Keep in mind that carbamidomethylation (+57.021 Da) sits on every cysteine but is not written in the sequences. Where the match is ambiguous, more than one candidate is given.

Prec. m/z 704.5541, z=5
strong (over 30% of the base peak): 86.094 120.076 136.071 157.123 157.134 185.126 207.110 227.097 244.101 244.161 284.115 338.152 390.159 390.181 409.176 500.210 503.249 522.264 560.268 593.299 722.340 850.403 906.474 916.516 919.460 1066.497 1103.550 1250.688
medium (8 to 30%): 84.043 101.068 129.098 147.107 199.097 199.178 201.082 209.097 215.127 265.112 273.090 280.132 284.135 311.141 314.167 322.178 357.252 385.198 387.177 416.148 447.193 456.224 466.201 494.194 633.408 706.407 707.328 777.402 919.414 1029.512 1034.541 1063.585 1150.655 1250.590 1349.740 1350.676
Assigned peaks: 244.161 (y2 +PK), 357.252 (y3 +I), 633.408 (y5 +YI), 916.516 (y8 +GPE), 1063.585 (y9 +F), 185.126 (b2 +AI), 906.474 (b9), 1034.541 (b10 +Q), 1250.590 (b12 +SE), 1103.550 (b11-H2O), 157.134 (a2), 503.249 (PEYI internal), 86.094 (immonium L/I)
Matches: {"AIAELAHAEQSEVVASAYGDQDLSFGPEYIIPK": "fairly confident"}
Precursor error: +2.5 ppm
Backbone bonds with an ion: 9 of 32
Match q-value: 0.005
Precursor neutral mass: 3517.734 Da

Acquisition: The specimen is from Escherichia coli. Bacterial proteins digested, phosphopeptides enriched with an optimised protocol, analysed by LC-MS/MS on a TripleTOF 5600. The sample: extract: phosphopeptide enrichment. The peptides result from digestion with trypsin. Measurements were performed with TripleTOF 5600 as the instrument.